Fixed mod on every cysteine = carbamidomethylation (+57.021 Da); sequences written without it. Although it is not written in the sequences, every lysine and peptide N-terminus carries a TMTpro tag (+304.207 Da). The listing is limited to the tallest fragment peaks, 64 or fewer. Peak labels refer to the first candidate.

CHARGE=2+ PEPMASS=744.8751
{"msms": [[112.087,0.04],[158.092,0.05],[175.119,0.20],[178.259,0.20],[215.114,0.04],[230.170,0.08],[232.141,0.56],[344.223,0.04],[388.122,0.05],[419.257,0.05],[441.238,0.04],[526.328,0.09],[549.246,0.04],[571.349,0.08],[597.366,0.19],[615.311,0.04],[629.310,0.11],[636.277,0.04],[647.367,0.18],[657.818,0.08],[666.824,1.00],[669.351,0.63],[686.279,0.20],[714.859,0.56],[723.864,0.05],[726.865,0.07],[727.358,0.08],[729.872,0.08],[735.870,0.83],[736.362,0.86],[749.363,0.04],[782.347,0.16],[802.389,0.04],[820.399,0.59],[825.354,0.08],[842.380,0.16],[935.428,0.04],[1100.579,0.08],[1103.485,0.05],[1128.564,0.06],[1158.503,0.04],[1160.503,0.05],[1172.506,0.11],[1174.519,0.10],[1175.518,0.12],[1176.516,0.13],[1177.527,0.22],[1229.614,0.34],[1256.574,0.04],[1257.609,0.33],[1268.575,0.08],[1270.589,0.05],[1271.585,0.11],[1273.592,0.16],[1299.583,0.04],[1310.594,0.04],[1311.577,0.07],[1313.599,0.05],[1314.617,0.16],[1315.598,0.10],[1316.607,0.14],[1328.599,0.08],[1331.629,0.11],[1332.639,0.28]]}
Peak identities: [(112.087, "immonium R-NH3"), (158.092, "y1-NH3"), (175.119, "y1"), (215.114, "y2-NH3"), (232.141, "y2"), (419.257, "b1"), (549.246, "y5"), (636.277, "y6"), (669.351, "b3"), (735.870, "precursor-H2O²⁺"), (736.362, "precursor-NH3²⁺"), (749.363, "y7"), (802.389, "y8-H2O"), (820.399, "y8"), (1128.564, "b8"), (1229.614, "a9"), (1257.609, "b9")]
Candidates:
1. NIDALSGMEGR plus a sodium ion in place of a proton (+21.982 Da), site not determined - 0.90
Source protein: Troponin I, cardiac muscle (Tnni3, P48787)

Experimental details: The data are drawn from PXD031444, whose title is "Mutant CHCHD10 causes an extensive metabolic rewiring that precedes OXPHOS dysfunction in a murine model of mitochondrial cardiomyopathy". The sample material stems from Mus musculus. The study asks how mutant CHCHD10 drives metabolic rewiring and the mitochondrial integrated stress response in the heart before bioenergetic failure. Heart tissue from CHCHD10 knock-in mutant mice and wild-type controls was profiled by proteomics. The sample: material: heart. Cleaved with trypsin. The instrument in this experiment was Orbitrap Fusion Lumos; ions were fragmented by HCD.